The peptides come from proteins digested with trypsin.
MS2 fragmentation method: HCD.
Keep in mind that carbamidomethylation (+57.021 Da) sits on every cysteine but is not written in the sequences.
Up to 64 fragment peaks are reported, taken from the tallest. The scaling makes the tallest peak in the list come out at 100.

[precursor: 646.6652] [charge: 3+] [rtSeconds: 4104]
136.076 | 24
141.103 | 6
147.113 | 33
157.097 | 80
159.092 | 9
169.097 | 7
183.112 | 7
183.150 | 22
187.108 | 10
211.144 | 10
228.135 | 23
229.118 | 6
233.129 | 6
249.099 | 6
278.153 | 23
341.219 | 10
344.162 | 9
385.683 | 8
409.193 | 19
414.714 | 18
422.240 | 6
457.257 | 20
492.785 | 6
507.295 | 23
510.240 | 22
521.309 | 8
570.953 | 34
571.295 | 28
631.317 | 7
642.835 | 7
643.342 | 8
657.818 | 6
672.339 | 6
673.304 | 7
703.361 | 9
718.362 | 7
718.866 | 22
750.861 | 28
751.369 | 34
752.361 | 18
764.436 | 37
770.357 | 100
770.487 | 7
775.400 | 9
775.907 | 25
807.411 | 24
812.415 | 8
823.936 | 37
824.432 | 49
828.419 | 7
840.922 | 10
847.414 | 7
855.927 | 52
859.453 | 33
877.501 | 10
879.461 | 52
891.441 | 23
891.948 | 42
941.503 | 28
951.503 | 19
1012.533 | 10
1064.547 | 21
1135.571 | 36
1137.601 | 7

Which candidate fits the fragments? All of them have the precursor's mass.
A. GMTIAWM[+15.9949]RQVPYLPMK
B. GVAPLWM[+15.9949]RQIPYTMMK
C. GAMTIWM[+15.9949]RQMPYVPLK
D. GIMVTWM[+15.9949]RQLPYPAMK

Pick B, GVAPLWM[+15.9949]RQIPYTMMK. Ion matches (b and y): 2 for A, 14 for B, 1 for C and 3 for D.

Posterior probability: 99%
Annotation:
y1+: 147.113
y2+: 278.153
y3+: 409.193
y4+: 510.240
y5+: 673.304
y6+: 770.357
y6++: 385.683
y10++: 657.818
y11++: 750.861
y12++: 807.411
y13++: 855.927
y13+++: 570.953
y14++: 891.441
b2+: 157.097
b3+: 228.135
y11-CH4SO++: 718.866
y12-CH4SO++: 775.400
y13-CH4SO++: 823.936
y13-NH3++: 847.414
y14-CH4SO++: 859.453
internal PLWM[+15.9949]RQ: 828.419
immonium Y: 136.076
immonium W: 159.092
y11++ isotope: 751.369
y13-CH4SO++ isotope: 824.432
y14++ isotope: 891.948